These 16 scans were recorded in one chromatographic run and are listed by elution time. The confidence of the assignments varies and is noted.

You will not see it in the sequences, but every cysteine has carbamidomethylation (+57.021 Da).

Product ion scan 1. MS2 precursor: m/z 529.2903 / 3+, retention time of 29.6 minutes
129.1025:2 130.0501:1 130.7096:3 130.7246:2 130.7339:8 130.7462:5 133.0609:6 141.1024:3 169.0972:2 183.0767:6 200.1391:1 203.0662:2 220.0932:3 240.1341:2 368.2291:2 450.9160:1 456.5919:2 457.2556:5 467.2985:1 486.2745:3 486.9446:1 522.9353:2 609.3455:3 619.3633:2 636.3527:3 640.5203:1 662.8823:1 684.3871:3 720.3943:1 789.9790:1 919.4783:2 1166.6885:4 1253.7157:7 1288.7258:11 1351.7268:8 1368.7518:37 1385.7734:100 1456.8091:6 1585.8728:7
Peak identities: -
Call: unknown
Neutral mass: 1584.849 Da

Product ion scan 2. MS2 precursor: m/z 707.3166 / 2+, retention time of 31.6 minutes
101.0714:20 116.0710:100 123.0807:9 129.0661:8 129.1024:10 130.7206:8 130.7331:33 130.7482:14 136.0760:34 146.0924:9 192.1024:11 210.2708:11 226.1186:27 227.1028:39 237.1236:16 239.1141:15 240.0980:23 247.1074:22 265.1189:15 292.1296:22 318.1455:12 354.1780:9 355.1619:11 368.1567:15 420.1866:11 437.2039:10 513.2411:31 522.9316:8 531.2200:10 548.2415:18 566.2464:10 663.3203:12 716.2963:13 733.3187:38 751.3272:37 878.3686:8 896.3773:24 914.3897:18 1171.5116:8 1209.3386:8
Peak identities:
116.0710  y1 +P
265.1189  b2 +YT
437.2039  b4 +AT
566.2464  b5 +E
751.3272  b7 +GQ
914.3897  b8 +Y
226.1186  y2-18
227.1028  y2-17
354.1780  y3-18
355.1619  y3-17
247.1074  b2-18
318.1455  b3-18
548.2415  b5-18
733.3187  b7-18
896.3773  b8-18
237.1236  a2
292.1296  int QY
420.1866  int QYQ
101.0714  immonium Q
136.0760  immonium Y
Call: YTATEGQYQQQP
Assignment confidence: 98%
Modifications: none; Elemental formula: C61H88N16O23; Share of listed intensity explained: 65%; From protein: Tyrosine-protein kinase Lyn (LYN, P07948); Taxon: Homo sapiens; Neutral mass: 1412.619 Da

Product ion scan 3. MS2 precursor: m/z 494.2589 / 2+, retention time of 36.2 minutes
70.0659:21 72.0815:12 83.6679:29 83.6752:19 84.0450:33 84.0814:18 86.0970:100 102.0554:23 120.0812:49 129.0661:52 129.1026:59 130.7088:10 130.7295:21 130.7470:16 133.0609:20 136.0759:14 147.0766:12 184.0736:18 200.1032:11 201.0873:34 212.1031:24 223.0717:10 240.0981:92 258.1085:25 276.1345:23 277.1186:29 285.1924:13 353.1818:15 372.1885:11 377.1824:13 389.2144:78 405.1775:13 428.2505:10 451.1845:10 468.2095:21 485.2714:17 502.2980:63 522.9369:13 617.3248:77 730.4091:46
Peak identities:
133.0609  y1 +N
389.2144  y4 +KAG
502.2980  y5 +I
617.3248  y6 +D
730.4091  y7 +L
258.1085  b2 +EQ
372.1885  y4-17
485.2714  y5-17
240.0981  b2-18
353.1818  b3-18
468.2095  b4-18
102.0554  a1
129.0661  int AG
428.2505  int DIKA
84.0450  immonium E-18
84.0814  immonium K-17
86.0970  immonium L/I
Call: EQLDIKAGN
Assignment confidence: 98%
Modifications: none; Elemental formula: C41H70N12O16; Share of listed intensity explained: 60%; Neutral mass: 986.503 Da

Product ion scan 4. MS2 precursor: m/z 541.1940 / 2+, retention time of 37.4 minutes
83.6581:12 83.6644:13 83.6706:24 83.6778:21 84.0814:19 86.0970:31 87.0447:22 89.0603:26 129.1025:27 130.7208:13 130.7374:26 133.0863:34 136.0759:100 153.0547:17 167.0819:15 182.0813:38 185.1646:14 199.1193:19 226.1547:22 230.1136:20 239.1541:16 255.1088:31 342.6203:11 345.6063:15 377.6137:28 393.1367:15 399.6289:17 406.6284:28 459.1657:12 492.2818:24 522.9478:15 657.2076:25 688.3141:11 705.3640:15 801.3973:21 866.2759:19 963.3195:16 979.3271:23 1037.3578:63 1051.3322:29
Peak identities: -
Call: no reliable match
Neutral mass: 1080.373 Da

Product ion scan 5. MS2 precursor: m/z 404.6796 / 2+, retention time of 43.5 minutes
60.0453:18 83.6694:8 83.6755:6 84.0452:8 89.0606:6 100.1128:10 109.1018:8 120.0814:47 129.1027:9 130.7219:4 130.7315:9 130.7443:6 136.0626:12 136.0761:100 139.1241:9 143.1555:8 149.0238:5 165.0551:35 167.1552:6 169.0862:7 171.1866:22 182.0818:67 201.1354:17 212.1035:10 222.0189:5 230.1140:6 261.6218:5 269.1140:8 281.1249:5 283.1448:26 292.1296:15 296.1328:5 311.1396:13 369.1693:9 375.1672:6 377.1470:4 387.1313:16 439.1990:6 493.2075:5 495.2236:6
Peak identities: -
Call: none found
Neutral mass: 807.345 Da

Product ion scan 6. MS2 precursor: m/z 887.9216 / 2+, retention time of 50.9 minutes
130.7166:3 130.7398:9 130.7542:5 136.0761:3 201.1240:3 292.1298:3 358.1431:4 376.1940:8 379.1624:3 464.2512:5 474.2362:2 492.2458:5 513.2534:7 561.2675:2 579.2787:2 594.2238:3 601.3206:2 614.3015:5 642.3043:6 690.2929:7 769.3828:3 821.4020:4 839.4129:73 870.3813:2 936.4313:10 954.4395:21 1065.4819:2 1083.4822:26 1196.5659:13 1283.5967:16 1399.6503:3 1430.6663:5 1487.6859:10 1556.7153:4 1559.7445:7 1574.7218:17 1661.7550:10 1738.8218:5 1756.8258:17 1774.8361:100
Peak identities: -
Call: no confident match
Neutral mass: 1773.829 Da

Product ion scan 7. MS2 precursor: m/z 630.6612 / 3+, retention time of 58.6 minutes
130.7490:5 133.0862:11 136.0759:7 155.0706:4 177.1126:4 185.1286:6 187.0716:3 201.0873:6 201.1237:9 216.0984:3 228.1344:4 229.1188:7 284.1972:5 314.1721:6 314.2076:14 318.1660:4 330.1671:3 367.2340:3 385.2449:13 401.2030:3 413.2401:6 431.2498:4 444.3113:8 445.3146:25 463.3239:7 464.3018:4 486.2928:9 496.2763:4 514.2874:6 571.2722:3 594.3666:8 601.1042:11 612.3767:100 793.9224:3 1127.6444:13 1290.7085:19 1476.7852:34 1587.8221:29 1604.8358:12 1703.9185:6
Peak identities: -
Call: unidentified
Neutral mass: 1888.962 Da

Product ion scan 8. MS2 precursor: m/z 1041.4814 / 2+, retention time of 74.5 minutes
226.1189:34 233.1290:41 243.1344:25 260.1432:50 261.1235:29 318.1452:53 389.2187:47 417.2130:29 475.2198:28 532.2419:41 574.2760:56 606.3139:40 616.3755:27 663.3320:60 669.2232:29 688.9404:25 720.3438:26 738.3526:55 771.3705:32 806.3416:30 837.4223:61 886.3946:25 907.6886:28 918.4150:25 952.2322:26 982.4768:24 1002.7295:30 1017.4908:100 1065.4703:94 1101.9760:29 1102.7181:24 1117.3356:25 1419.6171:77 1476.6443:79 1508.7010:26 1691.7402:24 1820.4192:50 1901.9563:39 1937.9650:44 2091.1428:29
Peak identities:
606.3139  y5
663.3320  y6 +G
1017.4908  y10
260.1432  b2 +MK
771.3705  b7
918.4150  b8 +M(+15.99)
1065.4703  b9 +F
1419.6171  b13
1476.6443  b14 +G
226.1189  int AGP
318.1452  int GPY
417.2130  int GPYV
475.2198  int PYVD
Call: MKPAVDEM(+15.99)FPEGAGPYVDL
Assignment confidence: 90%
Modifications: oxidation on M8; Elemental formula: C93H140N20O30S2; Share of listed intensity explained: 43%; From protein: COP9 signalosome complex subunit 9 (COPS9, Q8WXC6); Taxon: Homo sapiens; Neutral mass: 2080.948 Da

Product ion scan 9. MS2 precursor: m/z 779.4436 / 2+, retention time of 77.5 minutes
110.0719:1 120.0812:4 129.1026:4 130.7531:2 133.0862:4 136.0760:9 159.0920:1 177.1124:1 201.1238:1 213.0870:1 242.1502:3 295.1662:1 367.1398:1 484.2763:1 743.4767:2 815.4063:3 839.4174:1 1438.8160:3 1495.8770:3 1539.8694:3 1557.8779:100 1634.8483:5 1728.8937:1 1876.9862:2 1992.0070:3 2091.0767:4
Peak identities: -
Call: unidentified
Neutral mass: 1556.873 Da

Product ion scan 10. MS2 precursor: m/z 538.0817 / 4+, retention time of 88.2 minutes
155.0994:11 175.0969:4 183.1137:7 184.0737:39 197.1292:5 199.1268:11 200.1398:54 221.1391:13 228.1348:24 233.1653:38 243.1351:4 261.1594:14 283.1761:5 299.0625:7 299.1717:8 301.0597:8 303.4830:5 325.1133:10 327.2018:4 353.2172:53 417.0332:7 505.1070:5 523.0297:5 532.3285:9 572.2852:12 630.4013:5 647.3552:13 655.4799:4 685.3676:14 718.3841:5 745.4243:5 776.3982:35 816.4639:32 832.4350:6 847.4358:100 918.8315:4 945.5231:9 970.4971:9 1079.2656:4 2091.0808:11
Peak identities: -
Call: not identified
Neutral mass: 2148.298 Da

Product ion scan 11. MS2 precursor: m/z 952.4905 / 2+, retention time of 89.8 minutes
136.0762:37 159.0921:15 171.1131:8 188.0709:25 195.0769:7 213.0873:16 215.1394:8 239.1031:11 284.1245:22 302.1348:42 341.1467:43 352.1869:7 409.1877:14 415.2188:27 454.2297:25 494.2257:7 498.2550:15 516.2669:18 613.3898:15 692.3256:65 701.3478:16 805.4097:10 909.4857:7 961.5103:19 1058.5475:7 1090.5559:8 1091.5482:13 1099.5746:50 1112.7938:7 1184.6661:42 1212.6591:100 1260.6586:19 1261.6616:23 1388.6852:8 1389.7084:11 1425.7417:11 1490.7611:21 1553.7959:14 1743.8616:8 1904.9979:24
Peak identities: -
Call: not identified
Neutral mass: 1902.966 Da

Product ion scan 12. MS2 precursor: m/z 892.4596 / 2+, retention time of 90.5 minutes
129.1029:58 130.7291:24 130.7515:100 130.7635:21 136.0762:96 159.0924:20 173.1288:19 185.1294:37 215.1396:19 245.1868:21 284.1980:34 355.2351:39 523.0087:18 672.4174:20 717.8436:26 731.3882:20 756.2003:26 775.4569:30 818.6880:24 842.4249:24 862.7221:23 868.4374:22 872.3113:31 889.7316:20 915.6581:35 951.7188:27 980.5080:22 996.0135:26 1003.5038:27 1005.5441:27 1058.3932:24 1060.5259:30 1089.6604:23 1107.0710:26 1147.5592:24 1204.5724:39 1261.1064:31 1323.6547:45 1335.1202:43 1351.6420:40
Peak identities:
245.1868  y2 +LL
731.3882  b6
1003.5038  b10
1060.5259  b11 +G
1147.5592  b12 +S
1204.5724  b13 +G
1351.6420  b14 +F
717.8436  b15-18^2
1323.6547  a14
Call: LVFHSFGGGTGSGFTSLL
Assignment confidence: 90%
Modifications: none; Elemental formula: C83H122N20O24; Share of listed intensity explained: 22%; Neutral mass: 1782.905 Da

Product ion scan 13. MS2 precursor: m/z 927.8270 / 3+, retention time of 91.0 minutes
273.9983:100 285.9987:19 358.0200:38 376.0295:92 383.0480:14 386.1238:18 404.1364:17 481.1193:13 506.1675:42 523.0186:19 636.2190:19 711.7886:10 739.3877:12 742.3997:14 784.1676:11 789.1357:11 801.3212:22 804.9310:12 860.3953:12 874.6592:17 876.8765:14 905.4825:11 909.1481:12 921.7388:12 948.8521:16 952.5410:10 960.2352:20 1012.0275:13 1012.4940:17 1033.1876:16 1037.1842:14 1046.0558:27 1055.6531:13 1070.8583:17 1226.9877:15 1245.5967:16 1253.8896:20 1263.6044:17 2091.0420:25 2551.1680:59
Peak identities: -
Call: unknown
Neutral mass: 2780.459 Da

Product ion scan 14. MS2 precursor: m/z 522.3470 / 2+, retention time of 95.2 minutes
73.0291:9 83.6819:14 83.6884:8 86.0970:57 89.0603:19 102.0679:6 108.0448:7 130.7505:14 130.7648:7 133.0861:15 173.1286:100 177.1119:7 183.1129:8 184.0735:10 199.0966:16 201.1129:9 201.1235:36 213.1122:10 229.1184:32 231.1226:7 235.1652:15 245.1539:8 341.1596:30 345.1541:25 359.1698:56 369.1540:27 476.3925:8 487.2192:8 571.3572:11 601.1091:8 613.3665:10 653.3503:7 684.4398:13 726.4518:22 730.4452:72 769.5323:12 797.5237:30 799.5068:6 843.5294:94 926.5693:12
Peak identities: -
Call: none found
Neutral mass: 1042.679 Da

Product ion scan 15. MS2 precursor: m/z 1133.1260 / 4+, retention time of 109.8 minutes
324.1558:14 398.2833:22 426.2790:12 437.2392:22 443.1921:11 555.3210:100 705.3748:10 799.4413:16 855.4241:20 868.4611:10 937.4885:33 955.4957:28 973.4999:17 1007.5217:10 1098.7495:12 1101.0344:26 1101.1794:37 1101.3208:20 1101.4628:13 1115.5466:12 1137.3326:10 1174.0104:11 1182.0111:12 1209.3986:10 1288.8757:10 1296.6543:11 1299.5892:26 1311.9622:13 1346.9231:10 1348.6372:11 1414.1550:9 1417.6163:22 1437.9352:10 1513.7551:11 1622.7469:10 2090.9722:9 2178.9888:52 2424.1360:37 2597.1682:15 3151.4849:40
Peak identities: -
Call: no reliable match
Neutral mass: 4528.475 Da

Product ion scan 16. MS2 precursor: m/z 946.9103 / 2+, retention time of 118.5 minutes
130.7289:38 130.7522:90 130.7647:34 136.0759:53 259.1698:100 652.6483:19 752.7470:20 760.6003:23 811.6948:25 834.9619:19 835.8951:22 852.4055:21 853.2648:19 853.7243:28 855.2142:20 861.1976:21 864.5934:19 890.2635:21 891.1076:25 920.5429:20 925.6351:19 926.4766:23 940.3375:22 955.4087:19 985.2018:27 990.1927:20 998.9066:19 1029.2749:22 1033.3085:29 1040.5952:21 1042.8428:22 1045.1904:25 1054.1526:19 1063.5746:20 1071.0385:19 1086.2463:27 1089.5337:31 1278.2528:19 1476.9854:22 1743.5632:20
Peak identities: -
Call: unidentified
Neutral mass: 1891.806 Da

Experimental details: The sample is from Homo sapiens. The study profiles MHC class I-presented peptides of human induced pluripotent stem cells to find pluripotency-associated peptides that could serve as shared tumor-specific antigens. Three iPSC lines were analysed either untreated or after interferon gamma treatment to raise MHC-I levels, each in two technical injections. Cell pellets lysed in detergent buffer, MHC-I complexes immunoprecipitated with W6/32 beads, acid-eluted, peptides desalted on C18 stage tips; nanoLC C18 (56 or 106 min gradient) on Q Exactive HF, positive mode, top-20 DDA. The peptides were not produced by a protease digestion step. Acquisition instrument: Q Exactive HF.